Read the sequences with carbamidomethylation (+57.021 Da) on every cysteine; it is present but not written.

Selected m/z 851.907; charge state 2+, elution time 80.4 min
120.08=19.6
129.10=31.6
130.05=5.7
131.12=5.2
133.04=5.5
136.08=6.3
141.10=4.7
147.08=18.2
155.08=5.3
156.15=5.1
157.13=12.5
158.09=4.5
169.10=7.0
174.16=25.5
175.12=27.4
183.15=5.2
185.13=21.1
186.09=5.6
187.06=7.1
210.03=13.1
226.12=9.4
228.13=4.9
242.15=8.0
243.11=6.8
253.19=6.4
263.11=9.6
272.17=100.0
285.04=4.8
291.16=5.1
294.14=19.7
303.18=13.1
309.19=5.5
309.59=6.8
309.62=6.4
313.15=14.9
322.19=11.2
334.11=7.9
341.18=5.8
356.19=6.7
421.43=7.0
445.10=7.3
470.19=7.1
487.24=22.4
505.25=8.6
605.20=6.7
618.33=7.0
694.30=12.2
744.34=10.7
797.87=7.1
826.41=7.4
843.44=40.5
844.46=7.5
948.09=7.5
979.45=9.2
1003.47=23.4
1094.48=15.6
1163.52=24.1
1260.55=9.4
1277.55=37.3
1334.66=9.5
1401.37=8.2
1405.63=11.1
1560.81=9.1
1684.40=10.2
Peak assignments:
- y1, 175.12
- y2, 303.18
- y3, 505.25
- y4, 618.33
- y6, 843.44
- y7, 1003.47
- y8, 1163.52
- y9, 1277.55
- b2, 185.13
- y1-NH3, 158.09
- y3-H2O, 487.24
- y6-NH3, 826.41
- a2, 157.13
- immonium C(cam), 133.04
Best match: LALQNCCPQLW(ox)QR
Match confidence: 90%
Alternative assignments: n/a
PTMs: oxidation on W11
Formula: C72H115N23O21S2
Theoretical neutral mass: 1701.8079 Da
Source protein: Solute carrier family 15 member 3 (SLC15A3, Q8IY34)
Protein positions: 267-279
Organism: Homo sapiens
Measured neutral mass: 1701.799 Da
Residues whose order the peaks leave open: L1-A2, L3-Q4, P8-Q9

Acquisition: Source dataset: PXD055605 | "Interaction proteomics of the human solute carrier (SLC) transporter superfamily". Biological source: Homo sapiens. Conditions of this sample: strain: HEK 293 Jump In T-REx; material: cells; genotype: overexpression of strep-HA-tagged SLC15A3; treatment: doxycycline induction; dose: 1 µg/mL doxycycline; time: 24 h induction; medium: high-glucose DMEM with 10% FBS; extract: StrepTactin affinity purification. Protease used: trypsin. The instrument was Q Exactive, and the fragmentation method was HCD.